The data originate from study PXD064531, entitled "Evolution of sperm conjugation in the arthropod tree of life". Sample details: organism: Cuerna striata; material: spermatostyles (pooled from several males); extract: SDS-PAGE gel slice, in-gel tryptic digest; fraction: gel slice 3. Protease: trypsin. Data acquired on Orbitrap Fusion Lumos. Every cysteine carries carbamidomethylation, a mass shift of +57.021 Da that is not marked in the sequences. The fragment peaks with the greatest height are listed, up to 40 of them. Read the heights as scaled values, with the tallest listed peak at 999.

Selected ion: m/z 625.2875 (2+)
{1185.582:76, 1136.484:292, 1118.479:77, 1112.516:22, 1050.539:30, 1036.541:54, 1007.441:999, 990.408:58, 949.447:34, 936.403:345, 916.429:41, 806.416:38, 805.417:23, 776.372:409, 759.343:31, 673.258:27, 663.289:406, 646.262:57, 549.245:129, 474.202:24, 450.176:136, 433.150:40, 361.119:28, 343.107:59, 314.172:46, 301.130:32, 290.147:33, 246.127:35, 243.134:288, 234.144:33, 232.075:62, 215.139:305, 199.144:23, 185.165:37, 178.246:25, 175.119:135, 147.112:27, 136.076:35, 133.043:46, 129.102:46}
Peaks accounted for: y1 = 175.119, y2 = 290.147, y3 = 450.176, y4 = 549.245, y5 = 663.289, y6 = 776.372, y7 = 936.403, y8 = 1007.441, y9 = 1136.484, b2 = 243.134, b3 = 314.172, b4 = 474.202, y3-NH3 = 433.150, y5-NH3 = 646.262, y6-NH3 = 759.343, y8-NH3 = 990.408, y9-H2O = 1118.479, a2 = 215.139, int AC = 232.075, int EAC-H2O = 343.107, int EAC = 361.119, imm C(cam) = 133.043
First choice: IEACLNVCDR (near certain)
PTMs: only the fixed ones
Error: +1.1 ppm
Share of listed intensity explained: 86%
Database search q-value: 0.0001
From protein: Uncharacterized protein (g.31530, A0A1B6GWY4)
Location: 299-308
Neutral mass: 1248.560 Da